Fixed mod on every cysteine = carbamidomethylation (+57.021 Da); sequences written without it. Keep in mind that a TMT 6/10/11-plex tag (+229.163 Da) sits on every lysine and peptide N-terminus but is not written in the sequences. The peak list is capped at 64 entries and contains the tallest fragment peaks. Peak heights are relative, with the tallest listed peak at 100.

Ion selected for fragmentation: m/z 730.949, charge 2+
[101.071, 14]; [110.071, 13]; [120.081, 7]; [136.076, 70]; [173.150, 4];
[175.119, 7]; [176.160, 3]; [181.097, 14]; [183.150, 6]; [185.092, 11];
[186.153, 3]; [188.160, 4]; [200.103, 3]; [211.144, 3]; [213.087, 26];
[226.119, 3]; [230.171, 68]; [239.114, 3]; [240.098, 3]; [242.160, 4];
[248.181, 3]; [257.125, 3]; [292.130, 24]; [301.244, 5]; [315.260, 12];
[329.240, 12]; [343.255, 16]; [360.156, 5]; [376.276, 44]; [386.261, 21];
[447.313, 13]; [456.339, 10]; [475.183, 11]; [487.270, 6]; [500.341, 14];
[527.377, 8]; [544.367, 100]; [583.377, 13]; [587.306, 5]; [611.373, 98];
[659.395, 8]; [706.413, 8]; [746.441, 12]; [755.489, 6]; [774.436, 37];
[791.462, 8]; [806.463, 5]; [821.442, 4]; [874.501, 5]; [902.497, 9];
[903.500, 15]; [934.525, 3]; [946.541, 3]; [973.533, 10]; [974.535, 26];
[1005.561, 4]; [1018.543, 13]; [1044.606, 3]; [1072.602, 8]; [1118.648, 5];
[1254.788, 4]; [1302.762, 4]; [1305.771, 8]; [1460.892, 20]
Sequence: ILALDCGLK (very likely)
Protein: Multifunctional protein CAD (CAD, P27708)
Measured neutral mass: 1459.883 Da
Order not fixed by the main ion series: C6-L8
Matched peaks: whole tag 230.171, y1 376.276, prec 1460.892, b1 343.255, a1 315.260, b2 456.339, y4 706.413, b3 527.377, b5 755.489, y8 1118.648, y5 821.442, y7 1005.561, y6 934.525

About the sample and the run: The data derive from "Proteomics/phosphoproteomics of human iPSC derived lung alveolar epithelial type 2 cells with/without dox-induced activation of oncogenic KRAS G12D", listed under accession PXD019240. Sample: Homo sapiens. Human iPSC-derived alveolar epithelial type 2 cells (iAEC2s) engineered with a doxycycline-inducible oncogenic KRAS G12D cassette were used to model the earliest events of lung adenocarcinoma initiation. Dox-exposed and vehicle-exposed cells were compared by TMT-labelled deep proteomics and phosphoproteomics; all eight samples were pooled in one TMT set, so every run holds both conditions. Digested with trypsin. Data acquired on Q Exactive HF-X. Fragment peaks have been charge-reduced to 1+ wherever their charge could be determined.